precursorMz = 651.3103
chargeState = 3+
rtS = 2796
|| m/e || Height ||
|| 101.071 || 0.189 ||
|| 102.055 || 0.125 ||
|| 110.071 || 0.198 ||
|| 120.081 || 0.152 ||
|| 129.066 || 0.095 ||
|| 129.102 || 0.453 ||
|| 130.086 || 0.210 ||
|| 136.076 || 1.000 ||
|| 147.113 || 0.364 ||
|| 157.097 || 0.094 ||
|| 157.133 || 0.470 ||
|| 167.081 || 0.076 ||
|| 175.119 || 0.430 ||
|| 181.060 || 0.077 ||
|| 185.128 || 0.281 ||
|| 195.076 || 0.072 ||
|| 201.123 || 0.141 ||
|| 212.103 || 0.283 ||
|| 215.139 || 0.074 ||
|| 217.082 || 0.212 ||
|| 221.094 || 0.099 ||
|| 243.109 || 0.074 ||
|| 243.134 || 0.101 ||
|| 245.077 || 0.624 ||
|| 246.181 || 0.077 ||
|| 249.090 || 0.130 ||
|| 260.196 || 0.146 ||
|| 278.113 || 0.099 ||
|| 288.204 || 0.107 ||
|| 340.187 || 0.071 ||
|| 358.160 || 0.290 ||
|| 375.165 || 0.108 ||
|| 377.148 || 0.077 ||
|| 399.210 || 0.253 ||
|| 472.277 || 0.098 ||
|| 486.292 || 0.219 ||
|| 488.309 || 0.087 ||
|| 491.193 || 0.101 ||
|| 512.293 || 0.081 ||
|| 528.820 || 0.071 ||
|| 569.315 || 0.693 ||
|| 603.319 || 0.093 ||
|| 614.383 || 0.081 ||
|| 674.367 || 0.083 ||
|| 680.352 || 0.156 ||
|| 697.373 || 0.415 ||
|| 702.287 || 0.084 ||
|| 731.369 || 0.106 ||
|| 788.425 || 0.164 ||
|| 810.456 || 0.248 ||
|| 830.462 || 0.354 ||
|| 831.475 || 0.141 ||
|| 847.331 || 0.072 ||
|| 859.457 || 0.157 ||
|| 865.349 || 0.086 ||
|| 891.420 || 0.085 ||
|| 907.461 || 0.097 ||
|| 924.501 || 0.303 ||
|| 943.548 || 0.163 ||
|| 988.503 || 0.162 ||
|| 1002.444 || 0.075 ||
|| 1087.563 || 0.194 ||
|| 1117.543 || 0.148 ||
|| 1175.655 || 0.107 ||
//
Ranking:
1. M[Oxidation]TQNPNYYNLQGISHR, probability 99%
Elemental formula: C83H126N26O27S | Protein: U5 small nuclear ribonucleoprotein 200 kDa helicase (SNRNP200, O75643) | Residues: 1764-1779 | Measured neutral mass: 1950.909 Da | Stretches of unproven order: M1-T2, P5-N6, S14-H15
Peaks accounted for: 101.071: Q immonium | 110.071: H immonium | 136.076: Y immonium | 175.119: y1 | 201.123: IS internal | 212.103: NP internal | 221.094: a2 | 243.109: QN internal | 249.090: b2 | 278.113: NY internal | 340.187: y6-H2O^2 | 375.165: PNY internal | 377.148: b3 | 399.210: y3 | 491.193: b4 | 512.293: y4 | 569.315: y5 | 680.352: y6-NH3 | 697.373: y6 | 702.287: b6 | 731.369: y12^2 | 810.456: y7 | 847.331: b7-H2O | 865.349: b7 | 924.501: y8 | 1087.563: y9

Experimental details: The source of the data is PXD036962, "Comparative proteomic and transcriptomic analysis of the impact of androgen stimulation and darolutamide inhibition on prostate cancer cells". The sample comes from Homo sapiens. Conditions of this sample: strain: VCaP; material: prostate cancer cell line. Digestion enzyme: trypsin. The spectra come from Q Exactive Plus, and fragmentation was by HCD.